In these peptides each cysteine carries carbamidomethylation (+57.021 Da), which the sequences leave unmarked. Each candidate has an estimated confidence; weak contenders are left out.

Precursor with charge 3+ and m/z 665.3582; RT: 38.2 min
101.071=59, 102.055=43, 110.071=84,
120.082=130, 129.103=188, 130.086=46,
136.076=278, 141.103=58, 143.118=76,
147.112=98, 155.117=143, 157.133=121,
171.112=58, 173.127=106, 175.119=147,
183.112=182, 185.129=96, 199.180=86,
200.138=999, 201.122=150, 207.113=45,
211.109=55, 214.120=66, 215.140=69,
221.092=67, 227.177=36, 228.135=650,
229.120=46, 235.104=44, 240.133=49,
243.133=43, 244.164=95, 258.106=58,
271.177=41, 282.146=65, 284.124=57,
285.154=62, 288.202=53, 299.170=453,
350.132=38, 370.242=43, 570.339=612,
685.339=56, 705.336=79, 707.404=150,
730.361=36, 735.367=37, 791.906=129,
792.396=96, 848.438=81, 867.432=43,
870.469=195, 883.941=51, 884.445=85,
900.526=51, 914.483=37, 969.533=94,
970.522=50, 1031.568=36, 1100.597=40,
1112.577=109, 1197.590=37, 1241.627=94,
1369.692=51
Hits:
#1 NIAIGGVQEE[Methyl]VYHPNALR [leaning, 80%]
#2 NIAIGGVQE[Methyl]EVYHPNALR [doubtful, 10%]
Protein match: Aquaporin TIP1-2 (TIP1-2, Q41963)
Organism: Arabidopsis thaliana
Peak labels under the best match: 101.071 is immonium Q, 102.055 is immonium E, 110.071 is immonium H, 136.076 is immonium Y, 143.118 is int IG-CO, 157.133 is int IA-CO, 171.112 is int IG, 175.119 is y1+, 185.129 is int IA, 200.138 is a2+, 211.109 is b2-NH3+, 214.120 is int GGV, 215.140 is int E[Methyl]V-CO, 228.135 is b2+, 243.133 is int E[Methyl]V, 271.177 is a3+, 282.146 is b3-NH3+, 285.154 is int GVQ, 288.202 is y2+, 299.170 is b3+, 570.339 is y5+, 685.339 is y11++, 707.404 is y6+, 791.906 is y14++, 848.438 is y15++, 870.469 is y7+, 969.533 is y8+, 1112.577 is y9+, 1241.627 is y10+, 1369.692 is y11+

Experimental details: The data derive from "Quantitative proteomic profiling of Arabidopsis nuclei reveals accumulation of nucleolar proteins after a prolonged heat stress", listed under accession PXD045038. Species of origin: Arabidopsis thaliana. Sample conditions: strain: Col-0; material: seedling nuclei; time: 15-day-old seedlings; medium: MS medium with 1% sucrose; extract: nuclear protein extract. Protein cleavage by trypsin. Run on Q Exactive Plus.